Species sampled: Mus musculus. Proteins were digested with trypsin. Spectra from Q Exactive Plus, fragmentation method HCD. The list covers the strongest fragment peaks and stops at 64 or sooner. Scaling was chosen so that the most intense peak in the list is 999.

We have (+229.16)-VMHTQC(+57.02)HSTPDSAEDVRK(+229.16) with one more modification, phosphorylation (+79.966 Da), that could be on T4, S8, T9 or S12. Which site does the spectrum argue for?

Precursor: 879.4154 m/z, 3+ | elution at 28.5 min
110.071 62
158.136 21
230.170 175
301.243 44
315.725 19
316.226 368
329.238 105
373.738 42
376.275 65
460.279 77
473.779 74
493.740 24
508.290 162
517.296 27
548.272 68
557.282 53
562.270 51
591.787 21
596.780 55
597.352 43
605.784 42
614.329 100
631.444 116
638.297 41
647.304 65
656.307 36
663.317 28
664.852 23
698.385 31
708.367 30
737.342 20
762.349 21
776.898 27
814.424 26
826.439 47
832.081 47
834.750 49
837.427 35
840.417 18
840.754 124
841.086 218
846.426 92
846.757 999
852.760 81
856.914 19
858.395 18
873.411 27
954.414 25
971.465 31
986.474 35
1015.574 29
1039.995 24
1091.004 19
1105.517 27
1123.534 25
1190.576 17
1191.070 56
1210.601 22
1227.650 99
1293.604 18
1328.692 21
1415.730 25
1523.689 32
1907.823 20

The ions y7^2+ at 557.282, b9^2+ at 656.307 and b11 at 1523.689 fit S12 and not T9. The fragment evidence, y7^2+ at 557.282, b8^2+ at 605.784 and b9^2+ at 656.307, agrees with S12 but not with S8. The assignment to S12 agrees with y7^2+ at 557.282, b7^2+ at 562.270 and b5 at 826.439, while the assignment to T4 does not. Answer: S12 ((+229.16)-VMHTQC(+57.02)HSTPDS(+79.97)AEDVRK(+229.16)).

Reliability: 0.99
Peaks accounted for: y1 at 376.275, y3 at 631.444, y3^2+ at 316.226, y4^2+ at 373.738, y6^2+ at 473.779, y7^2+ at 557.282, y9^2+ at 663.317, b1 at 329.238, b2 at 460.279, b4 at 698.385, b5 at 826.439, b6 at 986.474, b6^2+ at 493.740, b7 at 1123.534, b7^2+ at 562.270, b8^2+ at 605.784, b9^2+ at 656.307, b11 at 1523.689, b11^2+ at 762.349, y7-98 at 1015.574, y7-98^2+ at 508.290, y7-18^2+ at 548.272, y9-98 at 1227.650, y9-98^2+ at 614.329, y10-98 at 1328.692, y10-98^2+ at 664.852, y11-98 at 1415.730, y11-98^2+ at 708.367, y12-98^2+ at 776.898, y13-98^2+ at 856.914, y15-98^2+ at 971.465, y16-98^2+ at 1039.995, b7-18 at 1105.517, b8-18^2+ at 596.780, b9-18 at 1293.604, b9-18^2+ at 647.304, b15-98 at 1907.823, b15-98^2+ at 954.414, a1 at 301.243, precursor-98^3+ at 846.757, precursor-18^3+ at 873.411, H immonium at 110.071, intact tag at 230.170